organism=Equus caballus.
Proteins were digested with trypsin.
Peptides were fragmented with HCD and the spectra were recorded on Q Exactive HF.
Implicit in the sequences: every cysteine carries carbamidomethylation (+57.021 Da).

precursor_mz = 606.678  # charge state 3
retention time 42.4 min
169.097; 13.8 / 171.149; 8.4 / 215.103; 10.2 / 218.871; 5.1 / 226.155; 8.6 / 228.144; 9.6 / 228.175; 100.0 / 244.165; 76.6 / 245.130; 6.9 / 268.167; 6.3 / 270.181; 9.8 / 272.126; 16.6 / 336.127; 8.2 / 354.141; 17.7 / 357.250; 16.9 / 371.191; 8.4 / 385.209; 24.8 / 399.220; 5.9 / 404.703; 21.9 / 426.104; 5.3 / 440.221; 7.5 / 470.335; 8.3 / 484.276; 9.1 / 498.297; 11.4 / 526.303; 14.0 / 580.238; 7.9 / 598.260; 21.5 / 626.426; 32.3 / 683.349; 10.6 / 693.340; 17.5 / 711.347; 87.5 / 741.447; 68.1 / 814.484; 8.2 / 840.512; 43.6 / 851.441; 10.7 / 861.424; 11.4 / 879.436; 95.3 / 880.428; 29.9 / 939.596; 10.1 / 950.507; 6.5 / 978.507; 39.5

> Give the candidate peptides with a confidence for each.
ESHPFLPAVVDGVLLPK, 99%

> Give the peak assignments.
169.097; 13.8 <internal PA> / 171.149; 8.4 <unassigned> / 215.103; 10.2 <internal VD> / 218.871; 5.1 <unassigned> / 226.155; 8.6 <y2-H2O> / 228.144; 9.6 <unassigned> / 228.175; 100.0 <unassigned> / 244.165; 76.6 <y2> / 245.130; 6.9 <internal PF> / 268.167; 6.3 <internal PAV> / 270.181; 9.8 <internal AVV> / 272.126; 16.6 <internal VDG> / 336.127; 8.2 <b3-H2O> / 354.141; 17.7 <b3> / 357.250; 16.9 <y3> / 371.191; 8.4 <internal VVDG> / 385.209; 24.8 <internal AVVD> / 399.220; 5.9 <unassigned> / 404.703; 21.9 <b7^2> / 426.104; 5.3 <unassigned> / 440.221; 7.5 <b8^2> / 470.335; 8.3 <y4> / 484.276; 9.1 <unassigned> / 498.297; 11.4 <unassigned> / 526.303; 14.0 <internal PFLPA> / 580.238; 7.9 <unassigned> / 598.260; 21.5 <b5> / 626.426; 32.3 <y6> / 683.349; 10.6 <a6> / 693.340; 17.5 <b6-H2O> / 711.347; 87.5 <b6> / 741.447; 68.1 <y7> / 814.484; 8.2 <unassigned> / 840.512; 43.6 <y8> / 851.441; 10.7 <a8> / 861.424; 11.4 <b8-H2O> / 879.436; 95.3 <b8> / 880.428; 29.9 <unassigned> / 939.596; 10.1 <y9> / 950.507; 6.5 <a9> / 978.507; 39.5 <b9>

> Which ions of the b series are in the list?
b3, b5, b6, b7, b8 and b9.

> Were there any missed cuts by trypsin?
None.

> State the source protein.
Carboxylic ester hydrolase (LOC100050992, A0A3Q2HQV6), residues 358 to 374.